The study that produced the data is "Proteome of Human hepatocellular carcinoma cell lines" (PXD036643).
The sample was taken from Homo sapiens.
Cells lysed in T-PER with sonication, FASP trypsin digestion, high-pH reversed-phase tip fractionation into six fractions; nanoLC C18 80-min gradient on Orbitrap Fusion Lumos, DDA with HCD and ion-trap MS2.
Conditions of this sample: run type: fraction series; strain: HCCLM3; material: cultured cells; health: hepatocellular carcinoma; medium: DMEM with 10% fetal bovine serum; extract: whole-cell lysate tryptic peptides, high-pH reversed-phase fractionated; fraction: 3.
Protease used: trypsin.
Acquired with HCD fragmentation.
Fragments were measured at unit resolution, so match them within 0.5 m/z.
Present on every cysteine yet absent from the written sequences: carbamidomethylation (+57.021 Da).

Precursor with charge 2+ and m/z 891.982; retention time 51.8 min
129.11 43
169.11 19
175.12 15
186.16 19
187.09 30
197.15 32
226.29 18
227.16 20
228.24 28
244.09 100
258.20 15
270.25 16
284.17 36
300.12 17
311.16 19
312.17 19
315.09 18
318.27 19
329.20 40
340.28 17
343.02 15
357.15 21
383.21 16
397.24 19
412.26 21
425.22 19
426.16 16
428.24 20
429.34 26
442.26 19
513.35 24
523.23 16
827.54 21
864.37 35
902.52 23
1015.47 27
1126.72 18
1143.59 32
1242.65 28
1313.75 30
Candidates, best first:
1. GEGLLAVQITDQEGKPK (very strong, 99%)
Calculated mass: 1781.9523 Da | Share of listed intensity explained: 56% | Bond coverage: 8 of 16 | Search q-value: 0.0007 | Organism: Homo sapiens | Observed mass: 1781.949 Da
Identified fragments: y1-18 129.11, b2-18 169.11, b2 187.09, y2-17 227.16, b3 or y2 244.09, a4 329.20, b4 357.15, y4-17 412.26, y4 429.34, a5 442.26, a6 513.35, b6-18 523.23, b9-17 864.37, y8 902.52, y9 1015.47, y10 1143.59, y11 1242.65, y12 1313.75